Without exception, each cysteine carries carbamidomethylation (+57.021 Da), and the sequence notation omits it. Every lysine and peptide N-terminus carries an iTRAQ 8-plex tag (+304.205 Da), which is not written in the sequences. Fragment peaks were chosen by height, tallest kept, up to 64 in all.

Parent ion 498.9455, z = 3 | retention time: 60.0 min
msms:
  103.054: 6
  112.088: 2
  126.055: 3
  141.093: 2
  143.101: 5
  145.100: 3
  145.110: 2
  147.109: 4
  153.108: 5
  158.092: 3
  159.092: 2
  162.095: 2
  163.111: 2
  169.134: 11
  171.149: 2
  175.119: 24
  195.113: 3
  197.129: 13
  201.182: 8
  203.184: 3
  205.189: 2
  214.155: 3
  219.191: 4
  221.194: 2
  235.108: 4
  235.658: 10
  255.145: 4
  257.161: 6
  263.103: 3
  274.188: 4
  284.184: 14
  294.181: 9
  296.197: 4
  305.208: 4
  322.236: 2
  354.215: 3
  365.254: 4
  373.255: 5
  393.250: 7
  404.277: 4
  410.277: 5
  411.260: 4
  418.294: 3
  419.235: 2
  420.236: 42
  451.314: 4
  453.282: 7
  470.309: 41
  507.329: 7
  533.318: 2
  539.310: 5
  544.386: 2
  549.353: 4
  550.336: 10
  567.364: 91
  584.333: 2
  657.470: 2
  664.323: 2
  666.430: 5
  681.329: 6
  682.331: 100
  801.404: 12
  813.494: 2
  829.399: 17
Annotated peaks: 682.331 b3, 567.364 y5, 420.236 b1, 470.309 y4, 175.119 y1, 829.399 b4, 284.184 y5²⁺, 197.129 internal VP, 801.404 a4, 169.134 internal VP-CO, 235.658 y4²⁺, 550.336 y5-NH3, 294.181 internal VPP, 393.250 internal VPPV, 453.282 y4-NH3, 257.161 y2-NH3, 373.255 y3, 666.430 y6, 539.310 a2, 274.188 y2, 296.197 internal PVV, 235.108 internal FD-CO, 263.103 internal FD, 158.092 y1-NH3, 195.113 internal PP, 664.323 b3-H2O, 112.088 imm R-NH3, 813.494 y7
Candidate: DFDFVPPVVR (prob. 99%)
Share of listed intensity explained: 79%; Bond coverage: 8 of 9; Source protein: Complement C3 (C3, P01024); Neutral mass: 1493.815 Da; Order not fixed by the main ion series: F2-D3

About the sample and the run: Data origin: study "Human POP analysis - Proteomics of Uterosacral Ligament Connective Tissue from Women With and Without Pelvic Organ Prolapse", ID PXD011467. The sample was sourced from Homo sapiens. Conditions of this sample: material: uterosacral ligament connective tissue. Enzyme: trypsin. The instrument was Q Exactive.